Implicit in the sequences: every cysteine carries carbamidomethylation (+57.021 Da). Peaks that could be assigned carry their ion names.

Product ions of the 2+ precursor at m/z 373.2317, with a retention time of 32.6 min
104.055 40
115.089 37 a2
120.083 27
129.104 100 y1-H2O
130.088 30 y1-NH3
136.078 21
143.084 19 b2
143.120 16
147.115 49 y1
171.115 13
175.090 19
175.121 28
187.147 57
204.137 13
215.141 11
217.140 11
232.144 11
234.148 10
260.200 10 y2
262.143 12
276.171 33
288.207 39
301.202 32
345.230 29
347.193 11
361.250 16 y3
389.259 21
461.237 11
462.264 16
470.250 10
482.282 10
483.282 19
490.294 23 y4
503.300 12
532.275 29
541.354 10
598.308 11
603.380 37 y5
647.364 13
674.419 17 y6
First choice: AAIETLK
How sure: 0.99
Lower-ranked matches: -
Elemental formula: C33H60N8O11
Precursor error: +14.3 ppm
Intensity explained: 36%
Bonds covered: 6 of 6
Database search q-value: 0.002
Species: Brochothrix thermosphacta
Observed mass: 744.449 Da

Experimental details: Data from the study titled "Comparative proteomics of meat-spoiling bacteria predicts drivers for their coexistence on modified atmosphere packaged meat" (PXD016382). Sample conditions: material: bacterial cells; medium: meat simulation medium; time: exponential growth phase. The sample was digested using trypsin. Tandem mass spectra were obtained on Q Exactive HF-X by means of HCD fragmentation.